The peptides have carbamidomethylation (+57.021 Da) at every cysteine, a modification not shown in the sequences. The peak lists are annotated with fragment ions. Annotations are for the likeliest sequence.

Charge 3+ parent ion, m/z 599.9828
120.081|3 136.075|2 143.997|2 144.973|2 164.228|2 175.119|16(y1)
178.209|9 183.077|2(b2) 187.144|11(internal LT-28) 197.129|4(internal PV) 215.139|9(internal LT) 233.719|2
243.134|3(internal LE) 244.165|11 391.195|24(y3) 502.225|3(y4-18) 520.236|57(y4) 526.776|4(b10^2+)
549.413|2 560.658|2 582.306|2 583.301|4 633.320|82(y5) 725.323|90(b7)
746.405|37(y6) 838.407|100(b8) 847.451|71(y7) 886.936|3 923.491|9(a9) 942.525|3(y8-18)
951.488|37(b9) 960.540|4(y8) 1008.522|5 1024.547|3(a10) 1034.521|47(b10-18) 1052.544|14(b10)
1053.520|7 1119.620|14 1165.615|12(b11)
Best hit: [Formyl]-GPVRDGDILTLLESER (leaning)

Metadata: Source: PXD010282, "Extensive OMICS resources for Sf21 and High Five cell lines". Organisms in this study: Spodoptera frugiperda and Trichoplusia ni. Sample details: strain: High Five; material: cells; extract: tryptic peptides, high pH reversed-phase prefractionated; method: MaxQuant Andromeda peak list, HCD FTMS. The sample was digested using trypsin. Note that fragments of known charge are reported as if singly charged.